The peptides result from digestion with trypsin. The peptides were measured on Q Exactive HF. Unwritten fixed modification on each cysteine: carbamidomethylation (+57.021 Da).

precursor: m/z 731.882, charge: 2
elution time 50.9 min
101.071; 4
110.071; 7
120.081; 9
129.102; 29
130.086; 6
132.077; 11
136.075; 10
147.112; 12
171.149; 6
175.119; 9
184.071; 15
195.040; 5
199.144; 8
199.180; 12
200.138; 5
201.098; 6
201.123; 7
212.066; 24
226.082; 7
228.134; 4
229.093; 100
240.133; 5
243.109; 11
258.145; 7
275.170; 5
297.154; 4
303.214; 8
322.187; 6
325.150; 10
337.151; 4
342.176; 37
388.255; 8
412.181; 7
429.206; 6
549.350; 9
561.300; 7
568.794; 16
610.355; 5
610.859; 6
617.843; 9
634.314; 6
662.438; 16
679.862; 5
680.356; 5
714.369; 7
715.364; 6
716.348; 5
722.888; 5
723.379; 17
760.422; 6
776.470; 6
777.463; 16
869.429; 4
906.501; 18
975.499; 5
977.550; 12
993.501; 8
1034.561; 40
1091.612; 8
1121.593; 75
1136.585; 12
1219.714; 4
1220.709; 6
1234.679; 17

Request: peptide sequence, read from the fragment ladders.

The precursor at m/z 731.882 with charge 2+ has a neutral mass of 1461.749 Da.

From a start of water plus a proton (19.018), the y ions read from the C-terminal end:
y1 147.112: +128.094 = K
y2 303.214: +156.102 = R
y4 549.350: +246.136 = a gap (could be F + V, in either order)
y5 662.438: +113.088 = L/I
y6 777.463: +115.025 = D
y7 906.501: +129.038 = E
y8 977.550: +71.049 = A
y9 1034.561: +57.011 = G
y10 1121.593: +87.032 = S
y11 1234.679: +113.086 = L/I
Remainder from the last y ion to MH+: 228.08 = a gap (could be M + P, or N + N, in either order)

b series (read from the N-terminus; start 1.007, a proton):
b2 229.093: +228.086 = a gap (could be M + P, or N + N, in either order)
b3 342.176: +113.083 = L/I
b4 429.206: +87.030 = S

What the steps support is <228.086>LSGAEDL<246.136>RK; they leave the rest open. Each L may be isoleucine.

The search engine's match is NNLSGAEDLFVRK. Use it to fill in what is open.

The gap of 228.086 is NN, calculated 228.086.
The gap of 246.136 is FV, calculated 246.137.
The peptide's calculated mass is 1461.758 Da.

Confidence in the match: fairly confident, 90%
Matched peaks:
147.112: y1 +K
303.214: y2 +R
549.350: y4 +FV
662.438: y5 +L
777.463: y6 +D
906.501: y7 +E
977.550: y8 +A
1034.561: y9 +G
1121.593: y10 +S
561.300: y10++
1234.679: y11 +L
617.843: y11++
229.093: b2 +NN
342.176: b3 +L
429.206: b4 +S
129.102: y1-H2O
130.086: y1-NH3
212.066: b2-NH3
325.150: b3-NH3
412.181: b4-NH3
201.098: a2
723.379: precursor-NH3++
200.138: internal NL-CO
201.123: internal LS
228.134: internal NL
240.133: internal LSG-H2O
258.145: internal LSG
120.081: F immonium